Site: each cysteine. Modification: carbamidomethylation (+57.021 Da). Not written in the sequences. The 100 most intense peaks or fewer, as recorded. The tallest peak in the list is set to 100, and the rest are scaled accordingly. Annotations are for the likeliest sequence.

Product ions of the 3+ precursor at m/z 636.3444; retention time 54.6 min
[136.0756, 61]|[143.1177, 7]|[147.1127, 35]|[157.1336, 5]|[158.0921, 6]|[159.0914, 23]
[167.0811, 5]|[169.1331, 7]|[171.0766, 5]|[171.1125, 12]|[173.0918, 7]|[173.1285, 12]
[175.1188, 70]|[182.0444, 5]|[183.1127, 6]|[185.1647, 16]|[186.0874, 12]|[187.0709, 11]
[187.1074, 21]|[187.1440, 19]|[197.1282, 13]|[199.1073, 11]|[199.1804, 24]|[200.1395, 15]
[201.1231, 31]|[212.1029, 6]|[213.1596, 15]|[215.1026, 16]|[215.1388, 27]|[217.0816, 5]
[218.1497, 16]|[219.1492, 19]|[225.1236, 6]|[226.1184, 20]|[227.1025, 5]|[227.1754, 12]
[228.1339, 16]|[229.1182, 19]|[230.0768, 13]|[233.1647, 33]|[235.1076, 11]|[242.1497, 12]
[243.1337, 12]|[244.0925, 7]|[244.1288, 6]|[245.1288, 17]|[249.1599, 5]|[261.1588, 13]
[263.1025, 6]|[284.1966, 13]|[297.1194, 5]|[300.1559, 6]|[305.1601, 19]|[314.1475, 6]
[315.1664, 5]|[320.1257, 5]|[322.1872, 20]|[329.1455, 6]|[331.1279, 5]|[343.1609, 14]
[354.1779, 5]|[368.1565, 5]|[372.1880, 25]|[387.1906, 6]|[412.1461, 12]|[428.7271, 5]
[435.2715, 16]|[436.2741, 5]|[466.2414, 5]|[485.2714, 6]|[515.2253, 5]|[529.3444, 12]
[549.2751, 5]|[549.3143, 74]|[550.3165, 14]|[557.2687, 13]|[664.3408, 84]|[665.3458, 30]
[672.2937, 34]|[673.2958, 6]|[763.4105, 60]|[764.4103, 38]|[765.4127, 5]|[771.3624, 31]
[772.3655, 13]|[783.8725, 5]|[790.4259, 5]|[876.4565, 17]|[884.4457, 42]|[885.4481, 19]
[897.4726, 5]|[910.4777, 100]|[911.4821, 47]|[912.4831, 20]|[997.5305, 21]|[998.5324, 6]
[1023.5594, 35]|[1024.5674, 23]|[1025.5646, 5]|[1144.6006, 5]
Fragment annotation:
y1 +R: 175.1188
y2 +F: 322.1872
y3 +I: 435.2715
y4 +N: 549.3143
y5 +D: 664.3408
y6 +V: 763.4105
y7 +F: 910.4777
y8 +L: 1023.5594
b2 +DK: 244.1288
b3 +Q: 372.1880
b5 +GQ: 557.2687
b6 +D: 672.2937
b7 +V: 771.3624
b8 +L: 884.4457
b9 +L: 997.5305
b10 +F: 1144.6006
y1-NH3: 158.0921
y2-NH3: 305.1601
b2-H2O: 226.1184
b2-NH3: 227.1025
b3-H2O: 354.1779
VL-CO internal: 185.1647
QG internal: 186.0874
DV-CO internal: 187.1074
LL-CO internal: 199.1804
NI-CO internal: 200.1395
VL internal: 213.1596
DV internal: 215.1026
LL internal: 227.1754
NI internal: 228.1339
DN internal: 230.0768
LF-CO internal: 233.1647
QD internal: 244.0925
LF internal: 261.1588
QGQ internal: 314.1475
VDN internal: 329.1455
QDV internal: 343.1609
y3 13C: 436.2741
y4 13C: 550.3165
y5 13C: 665.3458
b6 13C: 673.2958
y6 13C: 764.4103
y6 13C2: 765.4127
b7 13C: 772.3655
b8 13C: 885.4481
y7 13C: 911.4821
y7 13C2: 912.4831
b9 13C: 998.5324
y8 13C: 1024.5674
y8 13C2: 1025.5646
Putative IDs:
1. DKQGQDVLLFVDNIFR (90%)
Modifications: none; Precursor error: +8.6 ppm; Backbone bonds with an ion: 13 of 15; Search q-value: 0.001; Neutral mass: 1906.011 Da; Order not shown by the fragments: D1-K2, G4-Q5

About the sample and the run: The digestion used trypsin. Mass spectrometer: Q Exactive. Fragmentation method: HCD.